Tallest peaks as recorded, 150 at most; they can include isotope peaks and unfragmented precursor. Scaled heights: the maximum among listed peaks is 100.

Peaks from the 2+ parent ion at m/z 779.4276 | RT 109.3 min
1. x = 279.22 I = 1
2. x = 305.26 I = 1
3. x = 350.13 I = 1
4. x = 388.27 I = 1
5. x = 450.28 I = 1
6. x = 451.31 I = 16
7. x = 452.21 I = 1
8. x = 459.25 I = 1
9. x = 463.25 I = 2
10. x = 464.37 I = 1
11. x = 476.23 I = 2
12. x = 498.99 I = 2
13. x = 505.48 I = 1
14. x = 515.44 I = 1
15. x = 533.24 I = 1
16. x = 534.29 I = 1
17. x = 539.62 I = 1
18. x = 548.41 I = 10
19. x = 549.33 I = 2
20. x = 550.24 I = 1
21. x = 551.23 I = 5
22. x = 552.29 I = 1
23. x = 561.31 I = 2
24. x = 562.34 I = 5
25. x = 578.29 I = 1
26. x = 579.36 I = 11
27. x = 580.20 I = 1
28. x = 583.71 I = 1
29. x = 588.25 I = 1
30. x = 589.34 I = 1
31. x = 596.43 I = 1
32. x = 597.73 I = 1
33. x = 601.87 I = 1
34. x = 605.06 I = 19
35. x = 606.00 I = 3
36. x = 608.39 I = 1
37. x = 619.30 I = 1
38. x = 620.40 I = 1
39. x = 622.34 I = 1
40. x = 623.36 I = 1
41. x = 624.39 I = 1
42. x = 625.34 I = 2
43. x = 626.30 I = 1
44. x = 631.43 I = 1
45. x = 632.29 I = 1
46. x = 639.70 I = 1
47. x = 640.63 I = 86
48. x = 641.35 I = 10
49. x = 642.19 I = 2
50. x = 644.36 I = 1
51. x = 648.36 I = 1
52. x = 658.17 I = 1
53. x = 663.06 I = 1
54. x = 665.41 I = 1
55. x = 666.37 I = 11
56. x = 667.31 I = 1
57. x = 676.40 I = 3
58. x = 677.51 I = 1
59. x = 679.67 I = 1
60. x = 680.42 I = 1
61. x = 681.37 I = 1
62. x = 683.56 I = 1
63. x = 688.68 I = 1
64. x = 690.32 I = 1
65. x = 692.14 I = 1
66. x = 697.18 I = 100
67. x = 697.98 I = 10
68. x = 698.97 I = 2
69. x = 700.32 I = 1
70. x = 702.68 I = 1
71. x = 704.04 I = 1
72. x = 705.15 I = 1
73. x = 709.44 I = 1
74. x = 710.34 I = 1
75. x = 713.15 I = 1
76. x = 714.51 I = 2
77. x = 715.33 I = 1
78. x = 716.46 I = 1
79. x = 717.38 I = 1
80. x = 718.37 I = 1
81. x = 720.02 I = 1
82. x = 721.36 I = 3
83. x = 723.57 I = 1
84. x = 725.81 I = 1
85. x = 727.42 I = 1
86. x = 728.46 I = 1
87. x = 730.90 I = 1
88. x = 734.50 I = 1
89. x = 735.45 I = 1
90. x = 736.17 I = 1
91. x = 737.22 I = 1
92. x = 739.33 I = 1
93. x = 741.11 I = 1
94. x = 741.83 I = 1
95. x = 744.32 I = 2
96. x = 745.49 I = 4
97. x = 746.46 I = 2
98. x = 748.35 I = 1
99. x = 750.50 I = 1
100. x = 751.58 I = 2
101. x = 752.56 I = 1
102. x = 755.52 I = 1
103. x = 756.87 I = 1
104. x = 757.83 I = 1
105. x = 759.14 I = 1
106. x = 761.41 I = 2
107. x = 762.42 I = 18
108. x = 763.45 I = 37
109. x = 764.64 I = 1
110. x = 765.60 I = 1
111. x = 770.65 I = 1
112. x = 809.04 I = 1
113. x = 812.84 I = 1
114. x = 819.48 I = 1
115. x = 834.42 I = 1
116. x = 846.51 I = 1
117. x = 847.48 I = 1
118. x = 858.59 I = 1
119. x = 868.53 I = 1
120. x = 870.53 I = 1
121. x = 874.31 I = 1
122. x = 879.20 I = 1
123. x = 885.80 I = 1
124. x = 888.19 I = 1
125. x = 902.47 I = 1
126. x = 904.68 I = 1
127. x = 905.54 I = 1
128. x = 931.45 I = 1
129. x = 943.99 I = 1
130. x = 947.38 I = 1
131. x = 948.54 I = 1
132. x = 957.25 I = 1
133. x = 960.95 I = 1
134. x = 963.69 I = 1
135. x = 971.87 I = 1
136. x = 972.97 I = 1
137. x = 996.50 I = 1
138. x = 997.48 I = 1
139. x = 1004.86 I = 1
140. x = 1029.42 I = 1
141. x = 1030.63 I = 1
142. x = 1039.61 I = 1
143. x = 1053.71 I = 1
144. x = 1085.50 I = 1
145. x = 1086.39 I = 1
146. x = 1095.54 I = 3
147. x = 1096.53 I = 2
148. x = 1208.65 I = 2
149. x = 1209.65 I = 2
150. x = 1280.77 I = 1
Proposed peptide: [+304.2071]-GTEFEGAVIALF (medium)
Precursor neutral mass: 1556.841 Da
Matched peaks:
y5 562.34
b4-H2O 721.36

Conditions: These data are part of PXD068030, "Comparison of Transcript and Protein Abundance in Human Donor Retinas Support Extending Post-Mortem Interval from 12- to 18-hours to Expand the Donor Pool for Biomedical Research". Sample: Homo sapiens. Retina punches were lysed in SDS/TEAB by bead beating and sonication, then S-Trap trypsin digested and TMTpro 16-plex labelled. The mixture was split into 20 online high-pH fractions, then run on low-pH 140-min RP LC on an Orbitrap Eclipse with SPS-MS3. Recorded for this sample: material: retina (macular punch inferior to fovea); mixed in multiplex: post-mortem interval 12 h and 18 h, 7 donors; fraction: high pH fraction 25% acetonitrile. The sample was digested using trypsin. Instrument used: Orbitrap Eclipse. Fragmentation used: CID. The fragment scans are low resolution (about ±0.5 m/z).